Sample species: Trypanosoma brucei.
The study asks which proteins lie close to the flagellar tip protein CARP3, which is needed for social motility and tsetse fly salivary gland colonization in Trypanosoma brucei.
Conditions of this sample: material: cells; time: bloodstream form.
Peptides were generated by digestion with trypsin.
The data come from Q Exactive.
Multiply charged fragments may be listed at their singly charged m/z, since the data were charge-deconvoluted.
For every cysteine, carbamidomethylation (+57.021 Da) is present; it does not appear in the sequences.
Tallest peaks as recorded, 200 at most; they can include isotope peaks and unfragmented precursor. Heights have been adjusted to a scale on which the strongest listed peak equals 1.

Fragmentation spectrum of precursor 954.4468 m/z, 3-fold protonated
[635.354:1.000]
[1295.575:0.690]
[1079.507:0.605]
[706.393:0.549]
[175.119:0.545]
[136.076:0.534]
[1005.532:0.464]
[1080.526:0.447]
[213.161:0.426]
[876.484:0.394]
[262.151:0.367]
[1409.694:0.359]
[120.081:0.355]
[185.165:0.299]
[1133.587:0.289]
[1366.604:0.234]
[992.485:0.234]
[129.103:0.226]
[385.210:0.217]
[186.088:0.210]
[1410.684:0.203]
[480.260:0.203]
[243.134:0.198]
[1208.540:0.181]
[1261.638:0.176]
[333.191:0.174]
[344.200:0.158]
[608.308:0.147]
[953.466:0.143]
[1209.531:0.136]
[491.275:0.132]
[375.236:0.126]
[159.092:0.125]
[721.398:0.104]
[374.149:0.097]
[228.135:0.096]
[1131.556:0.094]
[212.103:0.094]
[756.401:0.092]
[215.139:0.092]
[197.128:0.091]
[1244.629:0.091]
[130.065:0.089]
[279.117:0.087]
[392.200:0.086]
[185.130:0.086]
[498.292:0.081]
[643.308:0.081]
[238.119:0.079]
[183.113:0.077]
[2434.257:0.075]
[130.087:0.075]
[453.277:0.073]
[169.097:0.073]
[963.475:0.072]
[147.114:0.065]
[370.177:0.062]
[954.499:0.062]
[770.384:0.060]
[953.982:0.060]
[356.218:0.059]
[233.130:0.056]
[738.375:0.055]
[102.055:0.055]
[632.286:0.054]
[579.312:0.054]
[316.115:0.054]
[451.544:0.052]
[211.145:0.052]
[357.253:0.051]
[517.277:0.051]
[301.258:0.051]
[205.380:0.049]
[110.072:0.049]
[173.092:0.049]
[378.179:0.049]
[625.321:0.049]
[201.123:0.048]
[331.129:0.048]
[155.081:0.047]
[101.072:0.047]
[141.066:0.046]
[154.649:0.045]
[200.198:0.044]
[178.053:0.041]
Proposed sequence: VLMFVCVNPASYNASESN[Ammonia-loss]SSLQFASR
Confidence in the match: fair
Could also be: none in contention
Peak annotations:
- Q immonium, 101.072
- E immonium, 102.055
- F immonium, 120.081
- Y immonium, 136.076
- PA internal, 169.097
- y1, 175.119
- SL-H2O internal, 183.113
- a2, 185.165
- NA internal, 186.088
- SL internal, 201.123
- NP internal, 212.103
- b2, 213.161
- y2, 262.151
- MF internal, 279.117
- y3, 333.191
- b3, 344.200
- CVN internal, 374.149
- LMF internal, 392.200
- y4, 480.260
- b4, 491.275
- y5, 608.308
- y6, 721.398
- b8, 963.475
- y9, 992.485
- y10, 1079.507
- b10, 1131.556
- y11, 1208.540
- y12, 1295.575
- y13, 1366.604